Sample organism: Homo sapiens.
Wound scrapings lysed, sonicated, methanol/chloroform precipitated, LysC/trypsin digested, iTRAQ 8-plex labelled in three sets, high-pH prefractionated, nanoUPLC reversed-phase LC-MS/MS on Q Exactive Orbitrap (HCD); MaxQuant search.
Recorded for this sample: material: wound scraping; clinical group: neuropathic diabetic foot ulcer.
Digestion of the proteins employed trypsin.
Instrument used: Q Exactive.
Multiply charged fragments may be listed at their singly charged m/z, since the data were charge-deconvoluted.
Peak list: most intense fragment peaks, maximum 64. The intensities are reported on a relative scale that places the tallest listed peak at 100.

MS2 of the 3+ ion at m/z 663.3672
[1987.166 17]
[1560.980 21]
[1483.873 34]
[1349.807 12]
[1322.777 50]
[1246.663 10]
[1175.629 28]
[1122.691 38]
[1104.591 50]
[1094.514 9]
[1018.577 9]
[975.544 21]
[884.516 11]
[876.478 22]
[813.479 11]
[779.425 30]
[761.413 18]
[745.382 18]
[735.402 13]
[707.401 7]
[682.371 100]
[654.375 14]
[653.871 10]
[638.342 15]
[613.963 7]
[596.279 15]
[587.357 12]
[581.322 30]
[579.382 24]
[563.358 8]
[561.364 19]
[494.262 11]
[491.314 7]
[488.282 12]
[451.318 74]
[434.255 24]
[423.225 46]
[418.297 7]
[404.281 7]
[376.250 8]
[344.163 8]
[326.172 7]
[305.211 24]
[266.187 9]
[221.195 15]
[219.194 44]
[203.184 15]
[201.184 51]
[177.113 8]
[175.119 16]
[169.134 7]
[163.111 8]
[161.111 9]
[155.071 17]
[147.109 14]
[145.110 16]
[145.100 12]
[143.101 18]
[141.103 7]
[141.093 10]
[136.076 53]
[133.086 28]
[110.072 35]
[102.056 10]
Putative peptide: [iTRAQ8plex]-EFTPPVQ[Deamidated]AAYQK[iTRAQ8plex] - 99%
Mods: an iTRAQ 8-plex tag on the N-terminus, deamidation on Q7 and an iTRAQ 8-plex tag on K12
Elemental formula: C78[13C]14H142N20[15N]2O26
Precursor error: -3.9 ppm
Backbone bonds with an ion: 11 of 11
Source protein: Hemoglobin subunit beta (HBB, P68871)
Residues: 122-133
Observed mass: 1987.080 Da
Residues whose order the peaks leave open: none
Interpreted peaks: 451.318 is y1, 579.382 is y2, 813.479 is y4, 884.516 is y5, 653.871 is y9 2+, 434.255 is b1, 581.322 is b2, 682.371 is b3, 779.425 is b4, 876.478 is b5, 975.544 is b6, 1104.591 is b7, 1175.629 is b8, 1246.663 is b9, 561.364 is y2-H2O, 761.413 is b4-H2O, 654.375 is a3, 326.172 is int PVQ[Deamidated], 423.225 is int PPVQ[Deamidated], 494.262 is int PPVQ[Deamidated]A, 102.056 is immonium E, 136.076 is immonium Y, 305.211 is tag ion